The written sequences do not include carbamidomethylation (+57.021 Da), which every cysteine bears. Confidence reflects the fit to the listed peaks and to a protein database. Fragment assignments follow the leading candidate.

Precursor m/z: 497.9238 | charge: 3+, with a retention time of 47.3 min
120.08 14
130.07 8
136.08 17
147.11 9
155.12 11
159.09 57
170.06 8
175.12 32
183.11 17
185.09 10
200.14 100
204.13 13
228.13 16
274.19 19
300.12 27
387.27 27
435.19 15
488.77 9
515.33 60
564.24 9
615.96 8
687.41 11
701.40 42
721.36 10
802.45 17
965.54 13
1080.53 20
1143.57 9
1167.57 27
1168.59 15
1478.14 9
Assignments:
| m/z | ion |
|---|---|
| 175.12 | y1 |
| 274.19 | y2 |
| 387.27 | y3 |
| 515.33 | y4 |
| 701.40 | y5 |
| 802.45 | y6 |
| 1080.53 | y8 |
| 1167.57 | y9 |
| 228.13 | b2 |
| 200.14 | a2 |
| 185.09 | internal PS |
| 300.12 | internal PSD |
| 136.08 | imm(Y) |
| 159.09 | imm(W) |
Likeliest peptide: NLPSDYTWQIVR
Confidence: 99%
Calculated mass: 1490.7518 Da | Bond coverage: 9 of 11 | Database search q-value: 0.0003 | From protein: RRM domain-containing protein (sup-46, Q9XVS2) | Protein's organism: Caenorhabditis elegans | Measured neutral mass: 1490.750 Da | Order not fixed by the main ion series: N1-L2, D5-Y6

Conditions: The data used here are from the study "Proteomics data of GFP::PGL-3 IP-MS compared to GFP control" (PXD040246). The sample derives from Caenorhabditis elegans. The sample: material: embryos; treatment: heat stress (26 °C); extract: GFP-Trap immunoprecipitation. The digest was prepared with trypsin. The instrument was Orbitrap Exploris 480, and the fragmentation method was HCD.